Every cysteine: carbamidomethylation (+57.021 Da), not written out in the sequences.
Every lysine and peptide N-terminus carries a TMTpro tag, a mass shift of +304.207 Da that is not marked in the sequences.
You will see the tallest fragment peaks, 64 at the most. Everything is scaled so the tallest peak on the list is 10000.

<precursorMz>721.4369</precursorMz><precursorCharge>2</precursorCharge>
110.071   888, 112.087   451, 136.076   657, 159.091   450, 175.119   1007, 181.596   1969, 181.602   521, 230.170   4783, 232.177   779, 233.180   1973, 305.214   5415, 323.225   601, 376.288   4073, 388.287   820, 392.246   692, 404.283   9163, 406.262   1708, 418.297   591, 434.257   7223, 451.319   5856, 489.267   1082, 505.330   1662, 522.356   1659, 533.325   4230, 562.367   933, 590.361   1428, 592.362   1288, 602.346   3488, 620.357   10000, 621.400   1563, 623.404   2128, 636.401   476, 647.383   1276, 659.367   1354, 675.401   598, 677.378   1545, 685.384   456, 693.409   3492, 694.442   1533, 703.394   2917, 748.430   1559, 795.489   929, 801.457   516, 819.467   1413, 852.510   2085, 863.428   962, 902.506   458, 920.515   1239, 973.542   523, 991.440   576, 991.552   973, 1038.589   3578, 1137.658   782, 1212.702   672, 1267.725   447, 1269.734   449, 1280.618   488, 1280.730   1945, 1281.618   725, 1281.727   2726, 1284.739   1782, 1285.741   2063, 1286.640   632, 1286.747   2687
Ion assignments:
| m/z | ion |
|---|---|
| 159.091 | imm W |
| 305.214 | intact tag |
| 376.288 | a1 |
| 404.283 | b1 |
| 451.319 | y1 |
| 505.330 | y2-NH3 |
| 522.356 | y2 |
| 562.367 | a2 |
| 590.361 | b2 |
| 623.404 | y3 |
| 647.383 | b3 |
| 694.442 | y4 |
| 748.430 | b4 |
| 795.489 | y5 |
| 801.457 | b5-H2O |
| 819.467 | b5 |
| 852.510 | y6 |
| 902.506 | b6-H2O |
| 920.515 | b6 |
| 973.542 | b7-H2O |
| 991.552 | b7 |
| 1038.589 | y7 |
Match: VWGTATAK, very strong
Modified residues: only the fixed ones | Monoisotopic mass: 1440.8586 Da | Mass error: +0.5 ppm | Share of listed intensity explained: 40% | Backbone bonds with an ion: 7 of 7 | Neutral mass: 1440.859 Da | Stretches of unproven order: none

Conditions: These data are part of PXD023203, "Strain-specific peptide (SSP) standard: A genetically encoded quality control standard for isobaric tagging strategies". The sample was taken from Mus musculus. The sample: material: liver; mixed channels: liver from 8 mouse strains (129S1/SvImJ, A/J, C57BL/6J, CAST/EiJ, NOD/ShiLtJ, NZO/HlLtJ, PWK/PhJ, WSB/EiJ). Protein cleavage by trypsin. Acquired on Orbitrap Eclipse with HCD.